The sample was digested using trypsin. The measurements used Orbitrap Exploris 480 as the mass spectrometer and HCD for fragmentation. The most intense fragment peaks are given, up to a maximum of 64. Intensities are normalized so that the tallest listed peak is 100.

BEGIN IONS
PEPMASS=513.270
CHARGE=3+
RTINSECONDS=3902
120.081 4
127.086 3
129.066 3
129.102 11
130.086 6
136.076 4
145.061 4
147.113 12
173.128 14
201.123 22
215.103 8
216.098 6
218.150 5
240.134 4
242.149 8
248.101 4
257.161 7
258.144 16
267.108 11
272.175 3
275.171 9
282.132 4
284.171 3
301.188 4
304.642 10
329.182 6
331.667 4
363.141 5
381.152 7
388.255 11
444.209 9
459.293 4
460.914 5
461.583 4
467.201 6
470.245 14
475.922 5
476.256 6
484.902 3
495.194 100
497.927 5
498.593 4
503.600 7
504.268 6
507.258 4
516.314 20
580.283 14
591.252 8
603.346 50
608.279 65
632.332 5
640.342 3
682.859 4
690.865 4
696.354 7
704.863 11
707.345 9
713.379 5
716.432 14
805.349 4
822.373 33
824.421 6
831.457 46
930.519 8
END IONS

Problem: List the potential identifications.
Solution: {"HENNLVDISGALQK": "near certain"}

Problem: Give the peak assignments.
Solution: 147.113 (y(1)), 275.171 (y(2)), 388.255 (y(3)), 459.293 (y(4)), 516.314 (y(5)), 603.346 (y(6)), 716.432 (y(7)), 831.457 (y(8)), 930.519 (y(9)), 267.108 (b(2)), 381.152 (b(3)), 495.194 (b(4)), 248.101 (b(4)++), 608.279 (b(5)), 304.642 (b(5)++), 707.345 (b(6)), 822.373 (b(7)), 696.354 (b(13)++), 129.102 (y(1)-H2O), 130.086 (y(1)-NH3), 257.161 (y(2)-H2O), 258.144 (y(2)-NH3), 363.141 (b(3)-H2O), 591.252 (b(5)-NH3), 805.349 (b(7)-NH3), 467.201 (a(4)), 580.283 (a(5)), 129.066 (int. GA), 145.061 (int. SG), 173.128 (int. IS-CO), 201.123 (int. IS), 215.103 (int. VD), 216.098 (int. SGA), 242.149 (int. LQ), 329.182 (int. ISGA)

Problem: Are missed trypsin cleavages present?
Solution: Missed sites: 0.